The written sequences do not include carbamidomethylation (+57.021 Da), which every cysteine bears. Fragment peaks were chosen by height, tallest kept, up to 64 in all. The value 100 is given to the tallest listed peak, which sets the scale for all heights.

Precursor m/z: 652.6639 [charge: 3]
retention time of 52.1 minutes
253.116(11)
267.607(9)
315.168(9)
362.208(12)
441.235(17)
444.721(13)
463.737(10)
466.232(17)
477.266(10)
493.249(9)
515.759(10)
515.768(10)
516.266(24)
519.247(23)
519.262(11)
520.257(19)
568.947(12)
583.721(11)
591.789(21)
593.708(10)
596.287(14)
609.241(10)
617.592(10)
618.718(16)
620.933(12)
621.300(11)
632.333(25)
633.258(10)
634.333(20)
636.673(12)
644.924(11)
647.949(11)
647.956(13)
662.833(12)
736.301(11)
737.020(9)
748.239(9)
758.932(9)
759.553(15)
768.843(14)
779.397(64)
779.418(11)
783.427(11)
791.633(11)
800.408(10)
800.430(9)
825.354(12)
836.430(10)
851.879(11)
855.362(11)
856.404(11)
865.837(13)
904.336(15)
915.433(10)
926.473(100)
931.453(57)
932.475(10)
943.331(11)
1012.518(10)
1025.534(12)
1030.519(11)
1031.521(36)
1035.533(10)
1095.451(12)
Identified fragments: 463.74 y7++; 466.23 b8++; 515.77 b9++; 519.25 y4; 632.33 y5; 662.83 b11++; 779.40 y6; 800.41 b7; 926.47 y7; 931.45 b8; 1012.52 b9-H2O; 1025.53 y8; 1030.52 b9
Candidate: ISIKDENMVFFIQESR
Confidence in the match: strong
Runners-up: none close
Modifications: none
Mass error: -6.3 ppm
Matched intensity: 36%
Cleavages seen: 6 of 15
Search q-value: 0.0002
From protein: HTH-type sugar sensing transcriptional regulator TrmBL1 (NEF87_003644, A0ABY6HXS9)
Organism: Candidatus Lokiarchaeum
Order taken from the database: I1-N7, Q13-R16

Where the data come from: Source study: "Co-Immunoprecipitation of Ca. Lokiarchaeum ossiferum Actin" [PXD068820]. The analysed material came from Candidatus Lokiarchaeum ossiferum. The sample: material: formaldehyde-crosslinked cell lysate; treatment: anti-Lokiactin antibody pull-down; extract: immunoprecipitation, on-bead digest. The sample was digested using trypsin. Data acquired on timsTOF HT.